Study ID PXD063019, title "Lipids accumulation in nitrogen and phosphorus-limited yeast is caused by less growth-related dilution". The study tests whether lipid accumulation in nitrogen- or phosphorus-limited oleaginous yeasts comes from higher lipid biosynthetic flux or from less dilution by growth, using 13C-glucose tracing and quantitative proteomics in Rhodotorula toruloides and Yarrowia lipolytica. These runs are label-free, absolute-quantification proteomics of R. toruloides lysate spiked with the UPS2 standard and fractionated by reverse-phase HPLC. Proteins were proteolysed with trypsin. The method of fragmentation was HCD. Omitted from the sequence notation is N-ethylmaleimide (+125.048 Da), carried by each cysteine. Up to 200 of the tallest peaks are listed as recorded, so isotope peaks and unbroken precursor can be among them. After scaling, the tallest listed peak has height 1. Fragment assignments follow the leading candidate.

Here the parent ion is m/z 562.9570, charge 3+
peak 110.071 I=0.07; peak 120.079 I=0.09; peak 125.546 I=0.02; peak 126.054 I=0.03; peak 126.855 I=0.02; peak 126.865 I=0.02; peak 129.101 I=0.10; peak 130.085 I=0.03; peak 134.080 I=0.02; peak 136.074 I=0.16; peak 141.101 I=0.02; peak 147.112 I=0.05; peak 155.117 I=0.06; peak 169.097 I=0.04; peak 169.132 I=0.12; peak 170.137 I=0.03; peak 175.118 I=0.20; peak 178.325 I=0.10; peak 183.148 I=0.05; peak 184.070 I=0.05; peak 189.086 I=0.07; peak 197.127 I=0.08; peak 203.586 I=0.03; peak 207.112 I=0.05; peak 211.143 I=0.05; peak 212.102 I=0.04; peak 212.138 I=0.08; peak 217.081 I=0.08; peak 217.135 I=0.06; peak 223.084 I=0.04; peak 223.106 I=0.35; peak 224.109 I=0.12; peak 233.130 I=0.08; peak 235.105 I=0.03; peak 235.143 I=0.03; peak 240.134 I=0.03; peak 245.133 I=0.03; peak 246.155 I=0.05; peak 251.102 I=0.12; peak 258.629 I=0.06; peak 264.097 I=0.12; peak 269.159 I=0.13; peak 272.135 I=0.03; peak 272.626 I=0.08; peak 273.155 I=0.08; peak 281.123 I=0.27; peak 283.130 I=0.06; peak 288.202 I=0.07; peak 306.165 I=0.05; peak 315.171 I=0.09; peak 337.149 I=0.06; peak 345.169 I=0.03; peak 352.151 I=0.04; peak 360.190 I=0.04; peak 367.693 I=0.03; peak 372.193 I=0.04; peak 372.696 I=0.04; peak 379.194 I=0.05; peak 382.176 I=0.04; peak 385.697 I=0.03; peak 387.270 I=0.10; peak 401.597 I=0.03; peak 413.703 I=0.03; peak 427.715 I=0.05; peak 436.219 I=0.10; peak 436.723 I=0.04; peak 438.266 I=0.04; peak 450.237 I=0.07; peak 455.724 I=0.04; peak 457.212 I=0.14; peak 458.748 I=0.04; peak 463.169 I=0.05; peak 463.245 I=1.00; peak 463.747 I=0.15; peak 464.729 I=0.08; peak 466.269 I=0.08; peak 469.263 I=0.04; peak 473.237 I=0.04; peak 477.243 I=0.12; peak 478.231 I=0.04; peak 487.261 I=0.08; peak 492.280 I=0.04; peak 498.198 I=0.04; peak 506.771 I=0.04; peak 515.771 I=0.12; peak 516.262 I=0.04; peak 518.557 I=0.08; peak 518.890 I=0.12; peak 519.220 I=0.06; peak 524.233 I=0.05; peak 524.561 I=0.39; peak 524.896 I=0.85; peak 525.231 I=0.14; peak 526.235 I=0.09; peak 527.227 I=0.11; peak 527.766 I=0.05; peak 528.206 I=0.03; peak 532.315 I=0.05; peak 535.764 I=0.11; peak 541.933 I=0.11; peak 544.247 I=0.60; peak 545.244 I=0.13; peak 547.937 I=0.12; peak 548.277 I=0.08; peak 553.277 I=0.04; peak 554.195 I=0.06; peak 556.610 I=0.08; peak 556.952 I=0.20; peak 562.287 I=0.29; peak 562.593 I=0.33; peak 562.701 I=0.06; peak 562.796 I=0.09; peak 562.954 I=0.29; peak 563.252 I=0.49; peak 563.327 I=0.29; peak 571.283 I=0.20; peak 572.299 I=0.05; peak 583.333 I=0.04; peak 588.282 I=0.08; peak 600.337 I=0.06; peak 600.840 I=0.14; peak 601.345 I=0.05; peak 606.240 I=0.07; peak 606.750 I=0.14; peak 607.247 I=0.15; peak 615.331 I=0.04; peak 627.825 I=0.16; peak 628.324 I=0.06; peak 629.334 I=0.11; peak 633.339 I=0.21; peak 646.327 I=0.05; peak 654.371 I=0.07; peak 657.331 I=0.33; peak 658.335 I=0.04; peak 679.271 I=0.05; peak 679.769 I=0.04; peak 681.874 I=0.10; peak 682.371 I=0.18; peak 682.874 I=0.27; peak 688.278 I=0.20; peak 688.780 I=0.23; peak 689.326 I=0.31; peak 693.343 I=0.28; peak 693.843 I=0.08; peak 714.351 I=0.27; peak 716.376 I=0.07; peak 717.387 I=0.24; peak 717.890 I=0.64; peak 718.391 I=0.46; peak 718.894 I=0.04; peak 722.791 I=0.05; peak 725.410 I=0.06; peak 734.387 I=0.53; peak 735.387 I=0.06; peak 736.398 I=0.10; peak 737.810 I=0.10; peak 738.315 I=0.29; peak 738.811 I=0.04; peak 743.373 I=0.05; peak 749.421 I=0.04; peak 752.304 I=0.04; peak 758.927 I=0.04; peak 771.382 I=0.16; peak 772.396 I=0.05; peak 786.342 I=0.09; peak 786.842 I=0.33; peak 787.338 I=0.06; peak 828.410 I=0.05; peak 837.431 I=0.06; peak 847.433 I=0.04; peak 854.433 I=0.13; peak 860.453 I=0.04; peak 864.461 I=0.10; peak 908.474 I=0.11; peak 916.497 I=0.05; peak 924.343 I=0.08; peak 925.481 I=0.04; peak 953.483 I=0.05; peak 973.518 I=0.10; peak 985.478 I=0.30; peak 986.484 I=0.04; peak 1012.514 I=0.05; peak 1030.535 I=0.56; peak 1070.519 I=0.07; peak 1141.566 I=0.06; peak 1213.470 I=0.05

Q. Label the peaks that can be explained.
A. [(175.118, "y1"), (288.202, "y2"), (387.270, "y3"), (615.331, "y4"), (716.376, "y5"), (916.497, "y7"), (458.748, "y7 2+"), (973.518, "y8"), (487.261, "y8 2+"), (1030.535, "y9"), (515.771, "y9 2+"), (457.212, "b4"), (544.247, "b5"), (272.626, "b5 2+"), (657.331, "b6"), (714.351, "b7"), (771.382, "b8"), (450.237, "y7-NH3 2+"), (1012.514, "y9-H2O"), (506.771, "y9-H2O 2+"), (527.227, "b5-NH3"), (427.715, "b9-H2O 2+"), (953.483, "b10-H2O"), (477.243, "b10-H2O 2+"), (527.766, "b11-H2O 2+"), (629.334, "a6"), (556.952, "prec-H2O 3+"), (562.954, "prec 3+"), (658.335, "b6 M+1")]

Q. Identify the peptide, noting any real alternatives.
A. ARNDSIGGTVTCVIR (prob. 0.99)

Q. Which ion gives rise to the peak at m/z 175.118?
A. It is y1 at m/z 175.118: the last residue (R), charge 1+.

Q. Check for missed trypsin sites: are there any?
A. 1, located after R2.